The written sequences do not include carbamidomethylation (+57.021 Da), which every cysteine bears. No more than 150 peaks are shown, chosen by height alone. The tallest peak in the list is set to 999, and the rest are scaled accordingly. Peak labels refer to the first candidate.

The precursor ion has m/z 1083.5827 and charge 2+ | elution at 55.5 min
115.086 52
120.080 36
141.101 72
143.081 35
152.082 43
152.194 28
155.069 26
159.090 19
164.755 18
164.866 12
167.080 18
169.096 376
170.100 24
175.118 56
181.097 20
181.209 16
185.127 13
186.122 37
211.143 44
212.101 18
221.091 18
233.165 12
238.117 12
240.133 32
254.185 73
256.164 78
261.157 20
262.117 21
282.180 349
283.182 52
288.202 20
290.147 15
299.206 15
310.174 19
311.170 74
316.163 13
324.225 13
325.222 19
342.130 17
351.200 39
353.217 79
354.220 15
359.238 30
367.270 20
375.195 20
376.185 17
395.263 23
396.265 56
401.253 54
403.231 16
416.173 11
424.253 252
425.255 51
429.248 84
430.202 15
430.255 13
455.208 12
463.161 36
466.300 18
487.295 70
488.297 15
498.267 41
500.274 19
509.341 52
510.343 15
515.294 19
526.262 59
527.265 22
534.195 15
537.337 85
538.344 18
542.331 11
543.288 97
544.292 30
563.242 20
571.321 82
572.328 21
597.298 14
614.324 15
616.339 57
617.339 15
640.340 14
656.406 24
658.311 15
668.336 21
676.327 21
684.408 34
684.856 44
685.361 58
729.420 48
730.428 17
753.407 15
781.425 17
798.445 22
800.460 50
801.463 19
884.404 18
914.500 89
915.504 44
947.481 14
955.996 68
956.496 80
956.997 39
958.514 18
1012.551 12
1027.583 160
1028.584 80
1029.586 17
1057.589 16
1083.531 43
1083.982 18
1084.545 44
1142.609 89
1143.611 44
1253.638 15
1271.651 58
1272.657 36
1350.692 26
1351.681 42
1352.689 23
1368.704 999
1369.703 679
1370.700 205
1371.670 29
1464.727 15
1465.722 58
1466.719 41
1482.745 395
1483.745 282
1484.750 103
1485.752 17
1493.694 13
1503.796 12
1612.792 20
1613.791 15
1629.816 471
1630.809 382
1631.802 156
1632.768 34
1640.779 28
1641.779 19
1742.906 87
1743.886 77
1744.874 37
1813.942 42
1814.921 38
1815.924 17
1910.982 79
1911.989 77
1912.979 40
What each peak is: y1 (175.118); y2 (288.202); y3 (359.238); y4 (487.295); y5 (616.339); y6 (729.420); y7 (800.460); y8 (914.500); y9 (1027.583); y10 (1142.609); y11 (1271.651); y12 (1368.704); y12++ (684.856); y13 (1482.745); y14 (1629.816); y15 (1742.906); y16 (1813.942); y17 (1910.982); y17++ (955.996); b2 (143.081); b3 (256.164); b4 (353.217); b5 (424.253); b6 (537.337); b7 (684.408); b8 (798.445); y11-H2O (1253.638); y12-H2O (1350.692); y12-NH3 (1351.681); y13-H2O (1464.727); y13-NH3 (1465.722); y14-NH3 (1612.792); y17-NH3++ (947.481); b8-NH3 (781.425); a2 (115.086); a4 (325.222); a6 (509.341); a7 (656.406); internal-PA-CO (141.101); internal-PA (169.096); internal-AL (185.127); internal-LP (211.143); internal-NP (212.101); internal-IF-CO (233.165); internal-IF (261.157); internal-FN (262.117); internal-ALP (282.180); internal-PED (342.130); internal-LPAI (395.263); internal-PAIF (429.248); internal-PEDL (455.208); internal-PAIFN (543.288); internal-PAIFNP (640.340); imm(F) (120.080); internal-PA 13C (170.100); internal-ALP 13C (283.182); b4 13C (354.220); b5 13C (425.255); internal-PAIF 13C (430.255); y4 13C (488.297); a6 13C (510.343); b6 13C (538.344); internal-PAIFN 13C (544.292); y5 13C (617.339); y12++ 13C (685.361); y6 13C (730.428); y7 13C (801.463); y8 13C (915.504); y17++ 13C (956.496); y17++ 13C2 (956.997); y9 13C (1028.584); y9 13C2 (1029.586); y10 13C (1143.611); y11 13C (1272.657); y12-NH3 13C (1352.689); y12 13C (1369.703); y12 13C2 (1370.700); y13-NH3 13C (1466.719); y13 13C (1483.745); y13 13C2 (1484.750); y13 13C3 (1485.752); y14-NH3 13C (1613.791); y14 13C (1630.809); y14 13C2 (1631.802); y17 13C (1911.989); y17 13C2 (1912.979)
Candidate: AALPAIFNPEDLNALEQALR (0.99)
Theoretical neutral mass: 2165.1481 Da | Cleavages seen: 18 of 19 | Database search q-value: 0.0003

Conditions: Recorded for this sample: organism: human gut metagenome; material: feces (ex vivo cultured gut microbiota). The digesting enzyme was trypsin. These are HCD spectra acquired on Orbitrap Exploris 480.